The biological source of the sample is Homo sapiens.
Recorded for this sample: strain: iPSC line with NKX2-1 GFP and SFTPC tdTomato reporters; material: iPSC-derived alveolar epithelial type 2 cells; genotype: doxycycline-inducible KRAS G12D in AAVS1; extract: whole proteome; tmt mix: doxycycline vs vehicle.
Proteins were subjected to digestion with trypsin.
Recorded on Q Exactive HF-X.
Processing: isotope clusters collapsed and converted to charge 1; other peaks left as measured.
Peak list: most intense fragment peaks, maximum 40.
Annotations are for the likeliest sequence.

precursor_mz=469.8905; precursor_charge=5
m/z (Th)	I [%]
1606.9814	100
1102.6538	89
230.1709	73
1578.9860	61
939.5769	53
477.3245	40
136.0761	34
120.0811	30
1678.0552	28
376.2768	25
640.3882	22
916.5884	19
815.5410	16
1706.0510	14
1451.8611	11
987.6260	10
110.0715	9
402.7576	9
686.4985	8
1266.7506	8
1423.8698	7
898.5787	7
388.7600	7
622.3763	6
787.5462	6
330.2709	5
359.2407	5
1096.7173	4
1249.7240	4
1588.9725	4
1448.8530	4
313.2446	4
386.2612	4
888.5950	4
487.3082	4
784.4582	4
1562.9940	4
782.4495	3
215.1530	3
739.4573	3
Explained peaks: immonium F at 120.08 | immonium Y at 136.08 | tag ion at 230.17 | y1 at 376.28 | y2 at 477.32 | int. K[TMT6plex]E at 487.31 | y3-H2O at 622.38 | y3 at 640.39 | b2 at 686.50 | y4 at 739.46 | a3 at 787.55 | b3 at 815.54 | a4 at 888.60 | b4-H2O at 898.58 | b4 at 916.59 | b5 at 987.63 | y5 at 1096.72 | b6 at 1102.65 | b7 at 1249.72 | a8 at 1578.99 | b8-H2O at 1588.97 | b8 at 1606.98 | a9 at 1678.06 | b9 at 1706.05
Potential peptides:
#1 [TMT6plex]-VK[TMT6plex]ETADFK[TMT6plex]VYTK[TMT6plex], 0.99
Modifications: a TMT 6/10/11-plex tag on the N-terminus, a TMT 6/10/11-plex tag on K2, a TMT 6/10/11-plex tag on K8 and a TMT 6/10/11-plex tag on K12
Elemental formula: C98[13C]16H185N19[15N]4O28
Theoretical neutral mass: 2344.4178 Da
Mass error: -0.7 ppm
Share of listed intensity explained: 81%
Bond coverage: 10 of 11
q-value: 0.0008
Protein match: Filamin-A (FLNA, P21333)